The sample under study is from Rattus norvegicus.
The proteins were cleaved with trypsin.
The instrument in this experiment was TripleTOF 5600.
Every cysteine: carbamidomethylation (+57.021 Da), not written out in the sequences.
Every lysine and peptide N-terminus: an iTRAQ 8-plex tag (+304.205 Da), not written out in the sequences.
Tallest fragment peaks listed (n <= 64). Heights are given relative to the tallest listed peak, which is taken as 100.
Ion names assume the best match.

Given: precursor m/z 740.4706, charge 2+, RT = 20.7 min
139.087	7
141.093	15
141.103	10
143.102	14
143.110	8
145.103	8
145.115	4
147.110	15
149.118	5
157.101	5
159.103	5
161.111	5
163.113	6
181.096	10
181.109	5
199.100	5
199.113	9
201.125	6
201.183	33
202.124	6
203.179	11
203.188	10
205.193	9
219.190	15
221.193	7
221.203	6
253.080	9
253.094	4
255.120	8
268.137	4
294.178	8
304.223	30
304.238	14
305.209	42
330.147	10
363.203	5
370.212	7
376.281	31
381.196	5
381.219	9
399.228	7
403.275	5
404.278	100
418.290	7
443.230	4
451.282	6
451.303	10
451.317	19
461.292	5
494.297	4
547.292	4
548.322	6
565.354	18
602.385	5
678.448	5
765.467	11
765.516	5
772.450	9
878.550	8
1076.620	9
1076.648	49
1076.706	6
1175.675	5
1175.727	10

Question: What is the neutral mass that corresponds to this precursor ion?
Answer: 1478.927 Da, from (m/z − 1.00728) × 2.

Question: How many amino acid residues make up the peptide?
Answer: It has 8 residues.

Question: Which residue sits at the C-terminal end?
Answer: K, lysine.

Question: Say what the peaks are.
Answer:
tag ion	305.209
a1	376.281
b1	404.278
y1	451.317
y2-17	548.322
y2	565.354
b3	602.385
y3	678.448
y4	765.467
y5	878.550
y7	1076.648

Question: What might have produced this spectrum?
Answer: VPTISINK (99%)